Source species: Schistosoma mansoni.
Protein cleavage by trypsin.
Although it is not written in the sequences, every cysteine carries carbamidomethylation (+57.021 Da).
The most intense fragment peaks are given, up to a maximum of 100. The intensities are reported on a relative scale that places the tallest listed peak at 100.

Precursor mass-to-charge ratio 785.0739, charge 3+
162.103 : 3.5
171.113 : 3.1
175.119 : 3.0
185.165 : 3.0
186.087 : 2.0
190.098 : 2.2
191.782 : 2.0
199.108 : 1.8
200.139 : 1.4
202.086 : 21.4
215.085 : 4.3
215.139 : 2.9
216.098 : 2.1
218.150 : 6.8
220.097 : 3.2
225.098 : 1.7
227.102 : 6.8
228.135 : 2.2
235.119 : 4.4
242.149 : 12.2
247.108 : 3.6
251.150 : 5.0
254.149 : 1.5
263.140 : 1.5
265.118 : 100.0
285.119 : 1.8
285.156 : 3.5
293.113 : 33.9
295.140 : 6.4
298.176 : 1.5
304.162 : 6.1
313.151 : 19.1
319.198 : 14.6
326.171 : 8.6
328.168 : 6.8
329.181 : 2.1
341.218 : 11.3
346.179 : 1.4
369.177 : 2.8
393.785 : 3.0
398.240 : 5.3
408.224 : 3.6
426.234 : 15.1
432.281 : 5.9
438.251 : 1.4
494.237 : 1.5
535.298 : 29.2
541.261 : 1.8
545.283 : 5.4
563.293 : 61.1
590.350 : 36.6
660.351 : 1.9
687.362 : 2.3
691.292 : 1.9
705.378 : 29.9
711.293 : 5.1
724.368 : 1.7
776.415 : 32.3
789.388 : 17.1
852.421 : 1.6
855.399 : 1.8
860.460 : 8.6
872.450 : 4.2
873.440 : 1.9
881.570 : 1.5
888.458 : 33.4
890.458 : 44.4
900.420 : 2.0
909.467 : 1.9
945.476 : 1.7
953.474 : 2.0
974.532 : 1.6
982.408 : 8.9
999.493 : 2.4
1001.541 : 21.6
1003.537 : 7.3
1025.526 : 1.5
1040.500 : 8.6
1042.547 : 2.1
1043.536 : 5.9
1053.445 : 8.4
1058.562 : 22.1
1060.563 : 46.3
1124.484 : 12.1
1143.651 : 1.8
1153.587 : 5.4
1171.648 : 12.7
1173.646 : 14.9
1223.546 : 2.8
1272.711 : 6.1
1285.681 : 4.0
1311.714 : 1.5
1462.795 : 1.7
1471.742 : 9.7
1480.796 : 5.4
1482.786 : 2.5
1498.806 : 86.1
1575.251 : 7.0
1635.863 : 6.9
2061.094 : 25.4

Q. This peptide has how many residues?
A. It has 22 residues.

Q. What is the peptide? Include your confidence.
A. YEPSQLHPEVIGLNADGTLTAK
Conf.: 99%
Alternative assignments: n/a

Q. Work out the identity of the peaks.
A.
| m/z | ion |
|---|---|
| 171.113 | IG internal |
| 186.087 | NA internal |
| 199.108 | EP-CO internal |
| 200.139 | y2-H2O |
| 215.139 | TL internal |
| 216.098 | SQ internal |
| 218.150 | y2 |
| 227.102 | EP internal |
| 228.135 | LN internal |
| 235.119 | HP internal |
| 242.149 | QL internal |
| 251.150 | LH internal |
| 265.118 | a2 |
| 285.156 | GLN internal |
| 293.113 | b2 |
| 295.140 | PSQ-H2O internal |
| 313.151 | PSQ internal |
| 319.198 | y3 |
| 326.171 | PEV internal |
| 329.181 | SQL internal |
| 398.240 | IGLN internal |
| 426.234 | PSQL internal |
| 432.281 | y4 |
| 563.293 | PSQLH internal |
| 590.350 | y6 |
| 660.351 | PSQLHP internal |
| 687.362 | y7-H2O |
| 705.378 | y7 |
| 776.415 | y8 |
| 855.399 | b7 |
| 872.450 | y9-H2O |
| 890.458 | y9 |
| 1003.537 | y10 |
| 1042.547 | y11-H2O |
| 1043.536 | y11-NH3 |
| 1060.563 | y11 |
| 1173.646 | y12 |
| 1272.711 | y13 |
| 1480.796 | y15-H2O |
| 1498.806 | y15 |
| 1635.863 | y16 |
| 2061.094 | y20 |

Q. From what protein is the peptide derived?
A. Basement membrane-specific heparan sulfate proteoglycan core protein (A0A5K4F322), residues 5409 to 5430; number of other genes with the same peptide: 1.

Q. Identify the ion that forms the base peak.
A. The signal at m/z 265.118 is annotated a2: the first 2 residues (YE), charge 1+, minus CO.

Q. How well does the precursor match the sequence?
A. Calculation gives m/z 785.0727, hence an error of +1.6 ppm.

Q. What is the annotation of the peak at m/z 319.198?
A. That peak, m/z 319.198, is y3: the last 3 residues (TAK), charge 1+.